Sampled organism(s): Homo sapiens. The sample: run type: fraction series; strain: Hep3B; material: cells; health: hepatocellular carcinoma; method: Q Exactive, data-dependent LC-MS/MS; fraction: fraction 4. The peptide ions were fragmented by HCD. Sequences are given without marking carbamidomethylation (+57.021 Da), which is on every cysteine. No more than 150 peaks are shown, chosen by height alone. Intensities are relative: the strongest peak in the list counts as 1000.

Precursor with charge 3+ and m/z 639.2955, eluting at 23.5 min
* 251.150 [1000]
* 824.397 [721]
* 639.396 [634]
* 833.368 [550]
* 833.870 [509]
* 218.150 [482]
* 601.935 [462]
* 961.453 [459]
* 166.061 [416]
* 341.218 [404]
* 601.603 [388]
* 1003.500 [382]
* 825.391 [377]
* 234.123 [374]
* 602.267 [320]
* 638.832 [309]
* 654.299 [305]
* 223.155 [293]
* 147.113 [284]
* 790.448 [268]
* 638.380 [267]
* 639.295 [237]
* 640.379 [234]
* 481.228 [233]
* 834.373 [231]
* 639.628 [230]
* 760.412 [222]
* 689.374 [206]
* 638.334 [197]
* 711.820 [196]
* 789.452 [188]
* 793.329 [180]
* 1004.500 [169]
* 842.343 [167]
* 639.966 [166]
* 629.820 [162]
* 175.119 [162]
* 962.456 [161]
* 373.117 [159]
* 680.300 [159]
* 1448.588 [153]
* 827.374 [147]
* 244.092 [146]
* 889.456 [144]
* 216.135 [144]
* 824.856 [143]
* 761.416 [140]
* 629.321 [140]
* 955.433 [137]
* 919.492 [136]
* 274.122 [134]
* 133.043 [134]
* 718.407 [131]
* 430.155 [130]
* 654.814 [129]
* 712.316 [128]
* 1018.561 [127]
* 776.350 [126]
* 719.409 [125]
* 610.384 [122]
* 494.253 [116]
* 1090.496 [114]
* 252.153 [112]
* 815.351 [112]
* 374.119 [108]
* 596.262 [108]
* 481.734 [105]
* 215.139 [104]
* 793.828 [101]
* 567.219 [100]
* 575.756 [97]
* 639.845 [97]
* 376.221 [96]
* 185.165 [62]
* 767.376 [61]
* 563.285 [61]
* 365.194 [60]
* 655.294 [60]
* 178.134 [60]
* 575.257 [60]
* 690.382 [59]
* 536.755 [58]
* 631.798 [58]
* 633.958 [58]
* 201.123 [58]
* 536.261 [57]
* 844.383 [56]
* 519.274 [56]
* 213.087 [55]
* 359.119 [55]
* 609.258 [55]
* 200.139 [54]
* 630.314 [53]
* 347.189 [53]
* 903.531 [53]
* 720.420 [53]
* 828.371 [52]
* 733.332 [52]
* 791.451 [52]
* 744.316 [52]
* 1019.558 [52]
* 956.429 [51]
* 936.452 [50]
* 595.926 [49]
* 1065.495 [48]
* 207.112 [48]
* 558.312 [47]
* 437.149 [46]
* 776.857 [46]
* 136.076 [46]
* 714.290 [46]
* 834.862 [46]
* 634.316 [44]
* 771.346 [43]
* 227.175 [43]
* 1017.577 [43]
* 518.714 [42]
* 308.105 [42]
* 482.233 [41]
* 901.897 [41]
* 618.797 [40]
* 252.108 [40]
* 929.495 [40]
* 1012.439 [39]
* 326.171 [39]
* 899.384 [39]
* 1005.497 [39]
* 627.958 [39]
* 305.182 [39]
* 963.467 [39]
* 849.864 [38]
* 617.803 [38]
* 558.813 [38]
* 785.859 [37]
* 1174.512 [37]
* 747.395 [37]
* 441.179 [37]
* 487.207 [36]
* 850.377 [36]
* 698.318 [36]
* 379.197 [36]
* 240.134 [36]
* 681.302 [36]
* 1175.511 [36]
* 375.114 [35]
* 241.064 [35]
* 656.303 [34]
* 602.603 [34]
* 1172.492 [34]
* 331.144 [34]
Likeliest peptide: LHNEDAFQHGICFEAK
Chance of being right: 0.99
Modifications: only the fixed ones | Chemical formula: C84H122N24O26S | Calculated mass: 1914.8683 Da | Bond coverage: 14 of 15 | Protein: Carboxyl-terminal PDZ ligand of neuronal nitric oxide synthase protein (NOS1AP, O75052) | Protein positions: 20-35 | Organism: Homo sapiens | Measured neutral mass: 1914.865 Da | Residues the ladder does not order: E4-D5
Ion assignments:
b2	251.15
y7	824.40
y14^2+	833.37
y14^2+ isotope	833.87
y2	218.15
y15^3+ isotope	601.94
y8	961.45
y15^3+	601.60
y15^3+ 2nd isotope	602.27
y5	654.30
a2	223.16
y1	147.11
prec^3+	639.30
y8^2+	481.23
y14^2+ 2nd isotope	834.37
prec^3+ isotope	639.63
b12^2+	711.82
prec^3+ 2nd isotope	639.97
y8 isotope	962.46
b6	680.30
b7	827.37
int(NE)	244.09
y14-17^2+	824.86
b8	955.43
int(IC)	274.12
imm(C(cam))	133.04
int(NEDA)	430.16
b12^2+ isotope	712.32
y13^2+	776.35
y4	494.25
b2 isotope	252.15
y8^2+ isotope	481.73
y6	767.38
b3	365.19
b10^2+	575.26
y9-17^2+	536.76
b11^2+	631.80
y2-17	201.12
y9-18^2+	536.26
int(NED)	359.12
b5	609.26
y2-18	200.14
y3	347.19
b7 isotope	828.37
b8 isotope	956.43
int(CFE)	437.15
y13^2+ isotope	776.86
int(CF)	308.11
y8^2+ 2nd isotope	482.23
y15^2+	901.90
y10^2+	618.80
int(HN)	252.11
y8 2nd isotope	963.47
b14^2+	849.86
b6 isotope	681.30
y15^3+ 3rd isotope	602.60
int(GIC)	331.14